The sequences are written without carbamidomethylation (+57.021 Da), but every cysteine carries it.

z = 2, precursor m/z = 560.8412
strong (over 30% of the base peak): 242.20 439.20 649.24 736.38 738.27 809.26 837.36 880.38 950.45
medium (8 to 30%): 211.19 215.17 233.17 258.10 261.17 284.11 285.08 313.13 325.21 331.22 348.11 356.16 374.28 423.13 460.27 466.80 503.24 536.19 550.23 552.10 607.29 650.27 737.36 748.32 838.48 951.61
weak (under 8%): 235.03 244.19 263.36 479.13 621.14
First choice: AVLTSLITFR [0.99]
Precursor error: +2.4 ppm; Share of listed intensity explained: 41%; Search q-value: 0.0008; Protein's organism: Bacillus subtilis; Residues whose order the peaks leave open: A1-V2, T8-R10
Fragment matches:
649.24	y5
837.36	y7
736.38	y6
950.45	y8
325.21	y5^2
536.19	y4
838.48	y7 isotope
951.61	y8 isotope
284.11	b3
423.13	y3
650.27	y5 isotope
466.80	y8-H2O^2
737.36	y6 isotope

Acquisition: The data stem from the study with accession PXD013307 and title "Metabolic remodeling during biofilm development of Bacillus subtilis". Source organism: Bacillus subtilis subsp. subtilis NCIB 3610 = ATCC 6051 = DSM 10. Experimental condition: strain: NCIB 3610; material: pellicle biofilm cells; time: 32 h. The proteins had been digested by trypsin. Fragmentation method: HCD. Fragment masses are of low resolution, good to about 0.5 m/z.